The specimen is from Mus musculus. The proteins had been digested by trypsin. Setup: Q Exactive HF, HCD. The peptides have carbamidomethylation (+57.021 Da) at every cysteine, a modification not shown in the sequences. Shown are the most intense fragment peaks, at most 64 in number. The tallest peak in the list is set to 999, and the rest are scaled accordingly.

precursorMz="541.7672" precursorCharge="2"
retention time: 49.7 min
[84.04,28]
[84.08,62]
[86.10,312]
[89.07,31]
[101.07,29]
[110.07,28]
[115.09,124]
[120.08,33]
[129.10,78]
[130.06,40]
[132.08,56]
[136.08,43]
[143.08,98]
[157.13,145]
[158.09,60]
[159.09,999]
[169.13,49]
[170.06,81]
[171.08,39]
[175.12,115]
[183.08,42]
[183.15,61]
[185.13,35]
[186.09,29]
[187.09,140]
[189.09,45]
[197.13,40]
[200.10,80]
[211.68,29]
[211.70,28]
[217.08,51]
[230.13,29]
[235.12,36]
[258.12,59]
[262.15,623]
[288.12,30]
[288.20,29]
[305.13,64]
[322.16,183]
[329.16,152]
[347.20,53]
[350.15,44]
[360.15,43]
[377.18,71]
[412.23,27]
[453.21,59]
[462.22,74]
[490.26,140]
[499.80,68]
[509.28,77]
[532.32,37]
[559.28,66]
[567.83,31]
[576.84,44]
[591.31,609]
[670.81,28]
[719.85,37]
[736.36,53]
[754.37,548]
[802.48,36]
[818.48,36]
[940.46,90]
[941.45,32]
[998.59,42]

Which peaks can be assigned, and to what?
159.09 is immonium W, 262.15 is y2, 591.31 is y5, 754.37 is y6, 86.10 is immonium L/I, 322.16 is int. WY-CO, 329.16 is b3, 490.26 is y4, 115.09 is a2, 175.12 is y1, 143.08 is b2, 462.22 is y7-NH3^2+, 377.18 is y3, 158.09 is y1-NH3, 258.12 is int. AW, 736.36 is y6-H2O, 350.15 is int. WY, 360.15 is y3-NH3, 136.08 is immonium Y, 230.13 is int. AW-CO

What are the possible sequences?
1. AAWYTIDSR (0.99)

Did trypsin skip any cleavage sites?
No missed sites.